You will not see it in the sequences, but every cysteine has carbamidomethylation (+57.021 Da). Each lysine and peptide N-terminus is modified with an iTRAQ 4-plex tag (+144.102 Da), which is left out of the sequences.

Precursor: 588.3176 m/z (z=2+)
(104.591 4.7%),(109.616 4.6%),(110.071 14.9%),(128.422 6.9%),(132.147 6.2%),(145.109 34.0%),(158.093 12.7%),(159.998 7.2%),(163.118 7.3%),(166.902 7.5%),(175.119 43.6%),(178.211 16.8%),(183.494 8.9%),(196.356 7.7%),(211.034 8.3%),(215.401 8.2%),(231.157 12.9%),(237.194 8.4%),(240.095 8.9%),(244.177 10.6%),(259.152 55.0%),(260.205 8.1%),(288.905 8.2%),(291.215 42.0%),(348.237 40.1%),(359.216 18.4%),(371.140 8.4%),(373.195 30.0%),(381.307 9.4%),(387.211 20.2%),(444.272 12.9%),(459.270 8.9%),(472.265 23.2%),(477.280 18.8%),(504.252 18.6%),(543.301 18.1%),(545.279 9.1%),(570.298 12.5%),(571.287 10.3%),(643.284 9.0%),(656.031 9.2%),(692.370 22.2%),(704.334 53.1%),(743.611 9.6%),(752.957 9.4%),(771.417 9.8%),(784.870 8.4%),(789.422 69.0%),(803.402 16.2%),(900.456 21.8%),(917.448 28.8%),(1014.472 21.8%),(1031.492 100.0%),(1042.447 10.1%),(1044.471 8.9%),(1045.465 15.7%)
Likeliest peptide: NQPSQEGK, probability 99%
Mods: only the fixed ones | Calculated mass: 1174.6186 Da | Mass error: +1.8 ppm | Explained intensity: 36% | Backbone bonds with an ion: 6 of 7 | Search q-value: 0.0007 | Protein: Epididymis-specific alpha-mannosidase (Man2b2, O54782) | Position in protein: 583-590
Explained peaks:
145.109	whole tag
231.157	a(1)
259.152	b(1)
291.215	y(1)
348.237	y(2)
359.216	a(2)
387.211	b(2)
459.270	y(3)-H2O
477.280	y(3)
692.370	y(5)
771.417	y(6)-H2O
789.422	y(6)
900.456	y(7)-NH3

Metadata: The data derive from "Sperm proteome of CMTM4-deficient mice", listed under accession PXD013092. Biological source: Mus musculus. The sample: material: sperm; itraq mix: Cmtm4 knockout and wild type. The digesting enzyme was trypsin. The peptides were measured on Q Exactive.